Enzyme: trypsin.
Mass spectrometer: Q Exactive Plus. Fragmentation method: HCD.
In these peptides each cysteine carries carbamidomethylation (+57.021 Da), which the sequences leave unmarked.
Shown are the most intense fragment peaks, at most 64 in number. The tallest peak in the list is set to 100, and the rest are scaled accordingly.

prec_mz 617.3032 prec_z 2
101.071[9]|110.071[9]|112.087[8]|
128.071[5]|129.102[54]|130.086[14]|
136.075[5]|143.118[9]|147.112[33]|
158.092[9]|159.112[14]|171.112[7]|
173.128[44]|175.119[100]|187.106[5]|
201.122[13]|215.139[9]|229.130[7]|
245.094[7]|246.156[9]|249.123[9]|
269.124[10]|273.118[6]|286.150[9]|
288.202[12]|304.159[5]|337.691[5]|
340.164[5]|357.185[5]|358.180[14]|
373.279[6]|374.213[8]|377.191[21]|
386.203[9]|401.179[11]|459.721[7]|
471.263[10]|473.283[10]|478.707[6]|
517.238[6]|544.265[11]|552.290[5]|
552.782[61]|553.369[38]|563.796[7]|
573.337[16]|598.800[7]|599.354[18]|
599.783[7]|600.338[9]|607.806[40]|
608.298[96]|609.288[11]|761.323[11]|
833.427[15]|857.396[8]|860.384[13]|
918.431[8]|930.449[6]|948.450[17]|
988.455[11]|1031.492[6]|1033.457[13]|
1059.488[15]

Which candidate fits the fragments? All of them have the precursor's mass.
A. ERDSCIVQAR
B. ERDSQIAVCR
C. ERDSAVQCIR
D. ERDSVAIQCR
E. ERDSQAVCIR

Candidate A. Totals of matched b and y ions: 13 for A, 7 for B, 8 for C, 8 for D and 8 for E.

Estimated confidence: very strong
Fragment assignments: Imm-Q at 101.071, Imm-R-NH3 at 112.087, y1-NH3 at 158.092, y1 at 175.119, y2-NH3 at 229.130, y2 at 246.156, b2-NH3 at 269.124, b2 at 286.150, y3-NH3 at 357.185, y3 at 374.213, b3 at 401.179, y4 at 473.283, y9-NH3^2 at 544.265, y9^2 at 552.782, p-H2O^2 at 608.298, b6 at 761.323, y7 at 833.427, b7 at 860.384, y8-H2O at 930.449, y8 at 948.450, b8 at 988.455, a9 at 1031.492, b9 at 1059.488